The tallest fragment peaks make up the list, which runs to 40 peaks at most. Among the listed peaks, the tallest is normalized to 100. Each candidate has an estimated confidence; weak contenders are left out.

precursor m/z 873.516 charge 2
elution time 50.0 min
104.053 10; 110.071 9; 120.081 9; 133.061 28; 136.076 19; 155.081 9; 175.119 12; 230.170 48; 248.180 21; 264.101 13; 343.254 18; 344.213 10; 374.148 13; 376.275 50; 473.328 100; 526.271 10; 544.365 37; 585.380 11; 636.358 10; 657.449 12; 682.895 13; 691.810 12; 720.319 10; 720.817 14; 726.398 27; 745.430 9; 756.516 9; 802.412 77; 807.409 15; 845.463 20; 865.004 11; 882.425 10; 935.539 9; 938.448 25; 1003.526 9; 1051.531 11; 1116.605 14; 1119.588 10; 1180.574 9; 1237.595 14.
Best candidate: (tmt)-ILELNNAIMEK(tmt) (strong, 90%)
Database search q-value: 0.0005
Neutral mass: 1745.017 Da
Order not fixed by the main ion series: L2-E3, L4-I8, M9-E10
Peak annotations:
M immonium: 104.053
tag ion: 230.170
b1: 343.254
y1: 376.275
b3: 585.380
y3: 636.358
parent-NH3 2+: 865.004

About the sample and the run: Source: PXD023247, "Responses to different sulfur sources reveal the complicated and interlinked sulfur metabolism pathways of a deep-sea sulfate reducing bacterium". The sample analysed here came from Oceanidesulfovibrio marinus. The sample: run type: fraction series; strain: CS1; material: cells. Enzyme: trypsin. Mass spectrometer: Q Exactive Plus. Fragmentation method: HCD.